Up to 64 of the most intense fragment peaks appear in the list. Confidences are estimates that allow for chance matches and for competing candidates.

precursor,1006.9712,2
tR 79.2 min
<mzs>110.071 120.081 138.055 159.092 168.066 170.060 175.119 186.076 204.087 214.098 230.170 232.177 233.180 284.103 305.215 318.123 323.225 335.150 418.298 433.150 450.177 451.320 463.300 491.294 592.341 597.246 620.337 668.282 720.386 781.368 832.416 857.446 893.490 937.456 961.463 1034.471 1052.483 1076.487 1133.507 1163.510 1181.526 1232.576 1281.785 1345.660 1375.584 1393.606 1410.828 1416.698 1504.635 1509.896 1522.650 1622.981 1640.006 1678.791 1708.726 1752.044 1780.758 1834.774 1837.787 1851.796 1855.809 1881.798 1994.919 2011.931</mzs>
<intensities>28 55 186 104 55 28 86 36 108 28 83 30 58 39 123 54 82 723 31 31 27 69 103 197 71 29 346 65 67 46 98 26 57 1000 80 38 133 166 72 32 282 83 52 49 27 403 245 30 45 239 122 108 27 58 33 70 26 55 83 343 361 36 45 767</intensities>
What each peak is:
y1 +R 175.119
y2 +C(cam) 335.150
y3 +D 450.177
y4 +F 597.246
y5 +A 668.282
y6 +I 781.368
y8 +GV 937.456
y9 +N(deam) 1052.483
y10 +E 1181.526
y12 +PD 1393.606
y13 +E 1522.650
b1 +(tmtpro)-W 491.294
b2 +E 620.337
b4 +PD 832.416
b5 +E 961.463
b6 +N(deam) 1076.487
b7 +G 1133.507
b8 +V 1232.576
b9 +I 1345.660
b10 +A 1416.698
b12 +FD 1678.791
y2-NH3 318.123
y3-NH3 433.150
y9-H2O 1034.471
y10-H2O 1163.510
y12-H2O 1375.584
y13-H2O 1504.635
a1 463.300
a2 592.341
Imm-F 120.081
Imm-W 159.092
tag ion 305.215
Candidates, best first:
* (tmtpro)-WEPDEN(deam)GVIAFDC(cam)R (confidence 99%)
Chemical formula: C82[13C]7H130N20[15N]2O29S
Calculated monoisotopic mass: 2011.9270 Da
Share of listed intensity explained: 58%
Taxon: Rattus norvegicus
Measured neutral mass: 2011.928 Da
Residues the ladder does not order: P3-D4

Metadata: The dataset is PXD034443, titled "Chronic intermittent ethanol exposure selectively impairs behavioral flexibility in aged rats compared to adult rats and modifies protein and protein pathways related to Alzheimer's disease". The sample was sourced from Rattus norvegicus. Experimental condition: material: hippocampus; time: aged (70 weeks old at start); tmt mix: ethanol gavage and water gavage rats; fraction: 13. The peptides come from proteins digested with trypsin. Spectrometer: Q Exactive HF.